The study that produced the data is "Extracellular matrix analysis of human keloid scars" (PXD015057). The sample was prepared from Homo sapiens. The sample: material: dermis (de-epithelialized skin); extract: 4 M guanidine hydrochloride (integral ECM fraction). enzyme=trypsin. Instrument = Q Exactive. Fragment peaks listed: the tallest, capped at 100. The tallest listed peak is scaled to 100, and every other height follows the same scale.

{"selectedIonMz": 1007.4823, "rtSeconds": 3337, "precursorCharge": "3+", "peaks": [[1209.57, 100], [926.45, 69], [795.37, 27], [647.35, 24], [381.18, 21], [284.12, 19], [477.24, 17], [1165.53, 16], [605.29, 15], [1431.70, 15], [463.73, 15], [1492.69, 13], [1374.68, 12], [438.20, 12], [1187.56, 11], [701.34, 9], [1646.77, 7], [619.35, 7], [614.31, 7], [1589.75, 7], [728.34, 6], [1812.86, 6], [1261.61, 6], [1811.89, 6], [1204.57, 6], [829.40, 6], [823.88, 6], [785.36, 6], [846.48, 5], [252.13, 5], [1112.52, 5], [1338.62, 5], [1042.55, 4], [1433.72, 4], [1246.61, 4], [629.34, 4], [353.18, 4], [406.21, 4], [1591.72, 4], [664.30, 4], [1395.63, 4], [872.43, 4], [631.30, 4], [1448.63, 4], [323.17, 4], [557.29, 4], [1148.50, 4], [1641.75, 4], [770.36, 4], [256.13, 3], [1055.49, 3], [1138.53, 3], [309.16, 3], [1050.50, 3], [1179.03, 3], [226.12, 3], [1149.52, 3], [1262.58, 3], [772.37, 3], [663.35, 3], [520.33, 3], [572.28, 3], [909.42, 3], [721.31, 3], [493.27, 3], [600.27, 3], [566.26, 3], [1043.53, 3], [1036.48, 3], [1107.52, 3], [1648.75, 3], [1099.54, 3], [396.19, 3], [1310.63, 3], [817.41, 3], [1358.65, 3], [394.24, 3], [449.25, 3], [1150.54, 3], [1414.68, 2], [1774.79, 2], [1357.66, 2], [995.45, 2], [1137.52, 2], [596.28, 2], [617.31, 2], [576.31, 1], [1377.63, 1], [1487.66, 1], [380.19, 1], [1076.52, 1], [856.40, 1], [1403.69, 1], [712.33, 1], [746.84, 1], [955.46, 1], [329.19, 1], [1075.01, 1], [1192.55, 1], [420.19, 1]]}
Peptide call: GLPGPPGAP(+15.99)GPQGFQGPPGEPGEPGASGPMGPR
ID confidence: moderate, 70%
Labelled peaks:
- y3, 329.19
- y5, 557.29
- y6, 614.31
- y7, 701.34
- y8, 772.37
- y9, 829.40
- y10, 926.45
- y10 2+, 463.73
- y11, 1055.49
- y12, 1112.52
- y13, 1209.57
- y13 2+, 605.29
- y14, 1338.62
- y15, 1395.63
- y16, 1492.69
- y16 2+, 746.84
- y17, 1589.75
- y17 2+, 795.37
- y18, 1646.77
- y18 2+, 823.88
- y19, 1774.79
- y25 2+, 1187.56
- b7, 576.31
- b8, 647.35
- b10, 817.41
- b12, 1042.55
- b13, 1099.54
- b14, 1246.61
- b15, 1374.68
- b16, 1431.70
- b20, 1811.89
- y10-NH3, 909.42
- y13-NH3, 1192.55
- y13-H2O 2+, 596.28
- y15-H2O, 1377.63
- y25-NH3 2+, 1179.03
- b8-H2O, 629.34
- b15-NH3, 1357.66
- b16-NH3, 1414.68
- a8, 619.35
- int PQ, 226.12
- int PGP, 252.13
- int PGE, 284.12
- int GPPG, 309.16
- int PPGA, 323.17
- int QGPP, 380.19
- int PPGE, 381.18
- int P(+15.99)GPQ, 396.19
- int PGPPG, 406.21
- int PGEPG, 438.20
- int PGPPGA, 477.24
- int P(+15.99)GPQGF, 600.27
- b15-NH3 isotope, 1358.65